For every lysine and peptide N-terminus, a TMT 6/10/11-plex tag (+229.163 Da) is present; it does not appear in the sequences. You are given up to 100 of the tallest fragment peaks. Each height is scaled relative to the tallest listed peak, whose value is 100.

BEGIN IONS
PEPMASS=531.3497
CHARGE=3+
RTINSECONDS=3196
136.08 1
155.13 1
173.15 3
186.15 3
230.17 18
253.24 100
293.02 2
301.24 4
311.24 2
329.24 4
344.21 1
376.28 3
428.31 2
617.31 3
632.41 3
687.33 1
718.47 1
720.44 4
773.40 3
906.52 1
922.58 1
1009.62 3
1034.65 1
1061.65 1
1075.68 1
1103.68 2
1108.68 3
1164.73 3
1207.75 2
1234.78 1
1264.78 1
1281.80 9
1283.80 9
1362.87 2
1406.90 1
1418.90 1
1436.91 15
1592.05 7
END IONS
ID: VVSKSGSLK [85%]
Molecular formula: C63[13C]12H133N14[15N]3O19
Theoretical neutral mass: 1591.0277 Da
Matched intensity: 19%
Bond coverage: 5 of 8
Protein's organism: Homo sapiens
Precursor neutral mass: 1591.027 Da
Order not fixed by the main ion series: S3-K4, S5-S7
Labelled peaks: 230.17 -> tag ion | 301.24 -> a1 | 329.24 -> b1 | 376.28 -> y1 | 428.31 -> b2 | 632.41 -> y8 2+ | 720.44 -> y5 | 1075.68 -> a7 | 1103.68 -> b7 | 1164.73 -> y7

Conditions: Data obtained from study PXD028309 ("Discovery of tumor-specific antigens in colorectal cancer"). The biological source of the sample is Homo sapiens. Conditions of this sample: material: colon tissue (tumor and matched normal adjacent tissue); clinical group: colorectal cancer patient; extract: MHC class I immunoprecipitation (W6/32); tmt channels: normal adjacent tissue (126) and tumor (127N). Protease used: trypsin. Note that the instrument was Orbitrap Exploris 480.